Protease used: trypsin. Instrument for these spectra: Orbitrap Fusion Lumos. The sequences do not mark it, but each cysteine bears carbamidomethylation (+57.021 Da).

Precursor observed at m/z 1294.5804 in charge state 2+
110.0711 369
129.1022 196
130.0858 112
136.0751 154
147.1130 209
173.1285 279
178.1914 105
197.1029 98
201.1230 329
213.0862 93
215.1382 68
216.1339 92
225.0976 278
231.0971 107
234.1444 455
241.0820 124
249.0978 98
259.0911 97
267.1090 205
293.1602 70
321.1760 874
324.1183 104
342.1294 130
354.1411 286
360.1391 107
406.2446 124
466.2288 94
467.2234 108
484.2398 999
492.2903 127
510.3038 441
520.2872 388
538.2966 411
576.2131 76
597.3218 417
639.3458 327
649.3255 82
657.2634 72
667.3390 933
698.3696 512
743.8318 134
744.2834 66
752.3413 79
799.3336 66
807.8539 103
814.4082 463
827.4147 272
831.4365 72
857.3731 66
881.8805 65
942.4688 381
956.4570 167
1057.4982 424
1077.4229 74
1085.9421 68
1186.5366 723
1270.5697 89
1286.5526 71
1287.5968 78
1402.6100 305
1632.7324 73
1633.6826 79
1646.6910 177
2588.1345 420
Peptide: SLLSHEFQDETDTEEETLYSSK (0.99)
Mods: none | Monoisotopic mass: 2587.1450 Da | Precursor error: +0.5 ppm | Bonds covered: 18 of 21 | Observed mass: 2587.146 Da
Interpreted peaks: immonium H = 110.0711, y1-H2O = 129.1022, y1-NH3 = 130.0858, immonium Y = 136.0751, y1 = 147.1130, a2 = 173.1285, internal SH-CO = 197.1029, b2 = 201.1230, internal ET-H2O = 213.0862, internal TL = 215.1382, y2-H2O = 216.1339, internal SH = 225.0976, internal ET = 231.0971, y2 = 234.1444, internal EE-H2O = 241.0820, internal HE-H2O = 249.0978, internal EE = 259.0911, internal HE = 267.1090, y3 = 321.1760, internal TEE-H2O = 342.1294, internal SHE = 354.1411, internal TEE = 360.1391, y4-H2O = 466.2288, internal LSHE = 467.2234, y4 = 484.2398, a5 = 510.3038, b5-H2O = 520.2872, b5 = 538.2966, y5 = 597.3218, a6 = 639.3458, b6-H2O = 649.3255, b6 = 667.3390, y6 = 698.3696, b13^2 = 752.3413, b14-H2O^2 = 807.8539, b7 = 814.4082, y7 = 827.4147, b8 = 942.4688, y8 = 956.4570, b9 = 1057.4982, y18-NH3^2 = 1085.9421, b10 = 1186.5366, b11-NH3 = 1270.5697, b11 = 1287.5968, b12 = 1402.6100, y14 = 1646.6910, precursor = 2588.1345